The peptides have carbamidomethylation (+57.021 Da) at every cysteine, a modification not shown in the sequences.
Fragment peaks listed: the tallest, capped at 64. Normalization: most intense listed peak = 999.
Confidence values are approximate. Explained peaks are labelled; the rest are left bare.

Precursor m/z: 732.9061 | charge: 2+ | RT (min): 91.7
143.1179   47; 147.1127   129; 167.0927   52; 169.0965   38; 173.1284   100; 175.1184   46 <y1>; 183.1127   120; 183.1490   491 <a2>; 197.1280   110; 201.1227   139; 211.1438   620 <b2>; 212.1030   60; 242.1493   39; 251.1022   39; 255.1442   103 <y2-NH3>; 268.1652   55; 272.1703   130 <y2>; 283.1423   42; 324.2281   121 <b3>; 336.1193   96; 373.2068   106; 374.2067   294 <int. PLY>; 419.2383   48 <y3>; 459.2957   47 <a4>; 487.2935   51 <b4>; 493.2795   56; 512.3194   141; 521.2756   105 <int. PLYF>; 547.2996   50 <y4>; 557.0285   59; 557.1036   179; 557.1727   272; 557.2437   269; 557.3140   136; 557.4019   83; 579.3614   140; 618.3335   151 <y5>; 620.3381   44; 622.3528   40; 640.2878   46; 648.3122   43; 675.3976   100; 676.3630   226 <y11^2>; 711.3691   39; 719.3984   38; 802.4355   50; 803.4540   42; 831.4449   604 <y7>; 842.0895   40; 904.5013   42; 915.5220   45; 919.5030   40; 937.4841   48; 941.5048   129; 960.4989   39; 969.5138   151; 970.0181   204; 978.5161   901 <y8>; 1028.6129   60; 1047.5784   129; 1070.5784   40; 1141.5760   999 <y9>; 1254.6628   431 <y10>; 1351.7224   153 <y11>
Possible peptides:
- IPLYFVNAQFPR (confidence 0.99)
Mods: none
Molecular formula: C72H105N17O16
Calculated mass: 1463.7925 Da
Mass error: +3.5 ppm
Share of listed intensity explained: 59%
Taxon: Homo sapiens
Order not shown by the fragments: V6-N7

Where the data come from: Sample: Homo sapiens. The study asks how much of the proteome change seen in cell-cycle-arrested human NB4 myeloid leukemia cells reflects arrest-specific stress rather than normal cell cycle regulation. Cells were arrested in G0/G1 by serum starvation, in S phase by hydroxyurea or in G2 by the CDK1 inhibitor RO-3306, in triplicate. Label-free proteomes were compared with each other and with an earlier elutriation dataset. Sample details: strain: NB4; material: cells; medium: RPMI-1640; method: label-free nanoLC-MS/MS, Q Exactive, Top10 HCD. Tandem mass spectra were obtained by HCD.